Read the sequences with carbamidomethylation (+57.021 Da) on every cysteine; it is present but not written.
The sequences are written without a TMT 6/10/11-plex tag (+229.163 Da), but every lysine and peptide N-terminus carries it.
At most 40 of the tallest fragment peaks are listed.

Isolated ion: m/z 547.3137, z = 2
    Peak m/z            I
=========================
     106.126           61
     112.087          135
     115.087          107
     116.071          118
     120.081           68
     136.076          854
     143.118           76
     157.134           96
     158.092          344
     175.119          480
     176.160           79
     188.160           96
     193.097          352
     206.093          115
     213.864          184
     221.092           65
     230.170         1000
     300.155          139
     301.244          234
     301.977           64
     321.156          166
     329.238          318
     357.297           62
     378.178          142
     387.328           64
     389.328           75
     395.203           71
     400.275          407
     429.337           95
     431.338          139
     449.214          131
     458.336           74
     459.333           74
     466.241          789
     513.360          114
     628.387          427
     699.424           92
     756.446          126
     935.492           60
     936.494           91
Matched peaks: 175.12 = y(1) +R | 395.20 = y(3) +GY | 466.24 = y(4) +A | 329.24 = b(1) +V | 400.28 = b(2) +A | 513.36 = b(3) +I | 628.39 = b(4) +D | 699.42 = b(5) +A | 756.45 = b(6) +G | 158.09 = y(1)-NH3 | 321.16 = y(2)-NH3 | 378.18 = y(3)-NH3 | 449.21 = y(4)-NH3 | 301.24 = a(1) | 193.10 = internal GY-CO | 221.09 = internal GY | 300.16 = internal AID | 112.09 = Imm-R-NH3 | 136.08 = Imm-Y | 230.17 = tag ion
Peptide candidates:
1. VAIDAGYR, almost certain, 99%
Molecular formula: C46[13C]4H81N12[15N]O14
Precursor mass error: -0.2 ppm
Share of listed intensity explained: 78%
Protein: Aldo-keto reductase 1B (Ar1, M9PF61)
Position in protein: 69-76
Protein's organism: Drosophila melanogaster
Residues whose order the peaks leave open: none

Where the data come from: Source species: Drosophila melanogaster. The sample: material: whole embryos; time: 3-5 h after egg laying (post-MZT); extract: iPOND streptavidin pull-down of EdU-labelled nascent chromatin; multiplexed conditions: EdU pulse and thymidine chase replicates. Digested with trypsin. The peptide ions were fragmented by HCD.